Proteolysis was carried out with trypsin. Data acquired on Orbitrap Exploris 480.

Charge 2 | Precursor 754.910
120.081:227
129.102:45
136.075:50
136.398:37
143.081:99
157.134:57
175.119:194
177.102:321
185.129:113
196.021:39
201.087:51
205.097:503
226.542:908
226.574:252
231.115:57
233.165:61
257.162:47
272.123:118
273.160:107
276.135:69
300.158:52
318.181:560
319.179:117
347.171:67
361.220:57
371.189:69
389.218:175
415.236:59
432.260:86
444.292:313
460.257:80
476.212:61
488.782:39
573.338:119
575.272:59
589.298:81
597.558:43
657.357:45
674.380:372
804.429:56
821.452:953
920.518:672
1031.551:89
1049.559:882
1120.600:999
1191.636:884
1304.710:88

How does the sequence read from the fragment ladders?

The precursor ion (m/z 754.910, charge 2+) has a neutral mass of 1507.805 Da.

Here is the y series, read from the C-terminus and starting from water plus a proton (19.018):
y1 175.119: +156.101 = R
y ion 444.292: +269.173 = possibly L/I + R (order not shown)
y ion 573.338: +129.046 = E
y ion 674.380: +101.042 = T
y ion 821.452: +147.072 = F
y ion 920.518: +99.066 = V
y ion 1049.559: +129.041 = E
y ion 1120.600: +71.041 = A
y ion 1191.636: +71.036 = A
y ion 1304.710: +113.074 = L/I
From: last y ion; to: whole peptide (MH+); difference: 204.10 = possibly F + G (order not shown)

For the b series, read from the N-terminus and start from a proton (1.007):
b2 205.097: +204.090 = possibly F + G (order not shown)
b3 318.181: +113.084 = L/I
b4 389.218: +71.037 = A
b5 460.257: +71.039 = A
b6 589.298: +129.041 = E

Putting the steps together: [204.090 Da]LAAEVFTE[269.173 Da]R. This is not a full sequence. L stands for leucine or isoleucine, which have the same mass.

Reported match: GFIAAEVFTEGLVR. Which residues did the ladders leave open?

GF weighs 204.090, for the gap of 204.090.
GLV weighs 269.174, for the gap of 269.173.
The peptide's calculated mass is 1507.803 Da.

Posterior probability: 0.99
Assignments: 120.08 [Imm-F]; 143.08 [internal AA]; 157.13 [internal IA-28]; 175.12 [y1]; 177.10 [a2]; 185.13 [internal IA]; 201.09 [internal AE]; 205.10 [b2]; 257.16 [y2-17]; 272.12 [internal AAE]; 300.16 [internal AEV]; 318.18 [b3]; 361.22 [a4]; 371.19 [internal AAEV]; 389.22 [b4]; 432.26 [a5]; 444.29 [y4]; 460.26 [b5]; 573.34 [y5]; 589.30 [b6]; 657.36 [y6-17]; 674.38 [y6]; 804.43 [y7-17]; 821.45 [y7]; 920.52 [y8]; 1031.55 [y9-18]; 1049.56 [y9]; 1120.60 [y10]; 1191.64 [y11]; 1304.71 [y12]